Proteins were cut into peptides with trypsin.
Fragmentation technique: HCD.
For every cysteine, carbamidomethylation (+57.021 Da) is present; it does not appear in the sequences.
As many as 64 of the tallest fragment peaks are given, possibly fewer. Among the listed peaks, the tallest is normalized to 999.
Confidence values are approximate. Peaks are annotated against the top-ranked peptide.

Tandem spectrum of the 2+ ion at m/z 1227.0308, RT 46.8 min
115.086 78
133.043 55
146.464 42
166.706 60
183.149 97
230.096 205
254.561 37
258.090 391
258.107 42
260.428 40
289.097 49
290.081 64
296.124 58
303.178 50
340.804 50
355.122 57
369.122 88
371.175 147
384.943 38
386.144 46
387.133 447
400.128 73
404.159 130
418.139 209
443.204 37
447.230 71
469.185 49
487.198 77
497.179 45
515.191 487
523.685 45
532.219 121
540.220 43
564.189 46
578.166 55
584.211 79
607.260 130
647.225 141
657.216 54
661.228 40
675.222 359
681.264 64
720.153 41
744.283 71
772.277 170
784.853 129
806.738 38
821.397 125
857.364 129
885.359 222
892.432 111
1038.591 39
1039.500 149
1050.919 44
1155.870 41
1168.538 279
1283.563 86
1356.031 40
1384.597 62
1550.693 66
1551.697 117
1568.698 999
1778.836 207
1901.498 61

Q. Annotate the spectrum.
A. 303.178 [y2]; 447.230 [y4]; 607.260 [y5]; 821.397 [y7]; 892.432 [y8]; 1039.500 [y9]; 1168.538 [y10]; 1283.563 [y11]; 1568.698 [y14]; 784.853 [y14(2+)]; 1778.836 [y16]; 258.090 [b2]; 387.133 [b3]; 515.191 [b4]; 675.222 [b5]; 772.277 [b6]; 885.359 [b7]; 1550.693 [y14-H2O]; 369.122 [b3-H2O]; 497.179 [b4-H2O]; 657.216 [b5-H2O]; 230.096 [a2]; 487.198 [a4]; 647.225 [a5]; 744.283 [a6]; 857.364 [a7]; 258.107 [int. EQ]; 289.097 [int. QC]; 290.081 [int. CE]; 371.175 [int. CPI]; 400.128 [int. CEQ-H2O]; 418.139 [int. CEQ]; 578.166 [int. CEQC]; 133.043 [Imm-C(cam)]; 1551.697 [y14-H2O iso1]

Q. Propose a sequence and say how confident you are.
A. {"PCEQCPIPSTDEFATLCGSQR": "99%"}